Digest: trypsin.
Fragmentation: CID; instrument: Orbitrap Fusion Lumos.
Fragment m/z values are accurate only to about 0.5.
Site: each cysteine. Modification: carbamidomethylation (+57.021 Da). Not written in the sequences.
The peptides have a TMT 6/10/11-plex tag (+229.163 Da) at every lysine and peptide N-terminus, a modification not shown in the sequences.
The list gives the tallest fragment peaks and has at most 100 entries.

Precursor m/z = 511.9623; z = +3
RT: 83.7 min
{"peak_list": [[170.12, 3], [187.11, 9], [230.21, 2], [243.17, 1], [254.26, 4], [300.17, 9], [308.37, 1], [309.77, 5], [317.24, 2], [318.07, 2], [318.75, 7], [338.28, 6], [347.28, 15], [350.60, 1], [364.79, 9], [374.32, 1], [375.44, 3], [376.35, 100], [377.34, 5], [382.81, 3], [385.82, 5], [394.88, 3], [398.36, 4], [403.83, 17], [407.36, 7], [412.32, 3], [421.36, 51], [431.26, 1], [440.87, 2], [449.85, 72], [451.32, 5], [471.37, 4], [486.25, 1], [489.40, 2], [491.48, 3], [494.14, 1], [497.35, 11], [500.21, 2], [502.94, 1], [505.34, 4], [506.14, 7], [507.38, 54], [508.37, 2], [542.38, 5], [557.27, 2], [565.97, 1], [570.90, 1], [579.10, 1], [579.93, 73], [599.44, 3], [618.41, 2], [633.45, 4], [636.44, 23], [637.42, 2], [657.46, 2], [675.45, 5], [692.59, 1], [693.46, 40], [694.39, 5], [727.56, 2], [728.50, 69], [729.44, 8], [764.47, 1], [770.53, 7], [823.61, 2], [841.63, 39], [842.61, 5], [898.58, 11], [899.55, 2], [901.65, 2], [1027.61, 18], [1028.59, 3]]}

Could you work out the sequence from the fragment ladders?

The precursor appears at m/z 511.9623 with charge 3+; its neutral mass is 1532.865 Da.

y ladder, read from the C-terminal end, beginning with water plus a proton (19.018):
y1 376.35: +357.33 = K(+229.16)
y2 507.38: +131.03 = M
y3 636.44: +129.06 = E
y4 693.46: +57.02 = G
Spacing between the final y ion and MH+: 840.41 = a gap, not read here

With a proton (1.007) as the starting point, the b ladder from the N-terminus reads:
b2 471.37: +470.36 = possibly L/I + Q, after taking off the terminal +229.16
b3 542.38: +71.01 = A
b4 599.44: +57.06 = G
b5 728.50: +129.06 = E
b6 841.63: +113.13 = L/I
b7 898.58: +56.95 = G
b8 1027.61: +129.03 = E
Remaining mass between the last b ion and MH+ - H2O: 488.25 = possibly K(+229.16) + M

Putting the steps together: [470.36]AGELGEMK. This is not a full sequence. Any L could be I.

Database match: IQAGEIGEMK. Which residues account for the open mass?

470.36 Da is (tmt)-IQ, whose residues add up to 470.306.
Whole peptide: calculated 1532.864 Da, measured 1532.865.

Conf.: almost certain
Peak labels: 254.26 (y2++) | 300.17 (b4++) | 318.75 (y3++) | 347.28 (y4++) | 364.79 (b5++) | 376.35 (y1) | 377.34 (y1 13C) | 403.83 (y5++) | 412.32 (b6-H2O++) | 421.36 (b6++) | 440.87 (b7-H2O++) | 449.85 (b7++) | 471.37 (b2) | 489.40 (y2-H2O) | 507.38 (y2) | 508.37 (y2 13C) | 542.38 (b3) | 579.93 (b9++) | 599.44 (b4) | 636.44 (y3) | 637.42 (y3 13C) | 675.45 (y4-H2O) | 693.46 (y4) | 694.39 (y4 13C) | 728.50 (b5) | 729.44 (b5 13C) | 841.63 (b6) | 842.61 (b6 13C) | 898.58 (b7) | 899.55 (b7 13C) | 1027.61 (b8) | 1028.59 (b8 13C)